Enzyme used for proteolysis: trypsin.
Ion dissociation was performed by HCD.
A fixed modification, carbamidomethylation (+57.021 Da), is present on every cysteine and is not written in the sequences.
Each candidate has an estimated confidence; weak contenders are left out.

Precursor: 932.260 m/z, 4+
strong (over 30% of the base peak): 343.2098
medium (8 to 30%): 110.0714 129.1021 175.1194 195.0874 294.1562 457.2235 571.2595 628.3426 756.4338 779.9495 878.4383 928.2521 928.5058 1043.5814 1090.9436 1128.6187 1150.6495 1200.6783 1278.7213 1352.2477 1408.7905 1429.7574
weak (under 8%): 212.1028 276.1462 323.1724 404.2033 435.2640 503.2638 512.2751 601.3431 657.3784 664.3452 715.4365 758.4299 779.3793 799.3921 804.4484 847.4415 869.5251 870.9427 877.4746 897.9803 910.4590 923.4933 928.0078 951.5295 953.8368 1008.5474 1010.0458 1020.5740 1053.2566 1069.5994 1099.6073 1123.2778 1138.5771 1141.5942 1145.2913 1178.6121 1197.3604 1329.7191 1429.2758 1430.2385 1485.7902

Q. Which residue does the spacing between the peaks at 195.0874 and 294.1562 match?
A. The peaks are 99.0688 apart, matching valine (V) with residue mass 99.0684.

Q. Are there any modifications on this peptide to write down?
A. Nope.

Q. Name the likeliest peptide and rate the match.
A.
* HGVYNPNKIFGVTTLDIVRANTFVAELKGLDPAR: firm, 99%

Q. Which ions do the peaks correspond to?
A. 110.07 = imm(H); 175.12 = y1; 195.09 = b2; 212.10 = internal NP; 276.15 = b3-18; 294.16 = b3; 343.21 = y3; 435.26 = y8^2+; 457.22 = b4; 503.26 = b9-18^2+; 512.28 = b9^2+; 571.26 = b5; 628.34 = y6; 657.38 = y18^3+; 756.43 = y7; 804.45 = b22^3+; 869.53 = y8; 910.46 = b8; 928.01 = parent-17^4+; 928.25 = parent-17^4+ isotope; 928.51 = parent-17^4+ 2nd isotope; 1069.60 = y10; 1099.61 = y20^2+; 1128.62 = b31^3+; 1150.65 = y11-18; 1200.68 = y22^2+; 1278.72 = y24^2+; 1352.25 = y25^2+; 1408.79 = y26^2+; 1429.28 = b26^2+; 1485.79 = b27^2+

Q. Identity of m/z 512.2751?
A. The peak at m/z 512.2751 belongs to b9^2+, i.e. the first 9 residues (HGVYNPNKI), charge 2+.

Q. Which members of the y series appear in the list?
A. y1, y3, y6, y7, y8, y10, y18, y20, y22, y24, y25 and y26.

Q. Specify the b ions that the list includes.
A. b2, b3, b4, b5, b8, b9, b22, b26, b27 and b31.

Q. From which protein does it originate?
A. Malate dehydrogenase, mitochondrial (MDH2, P40926), residues 158 to 191.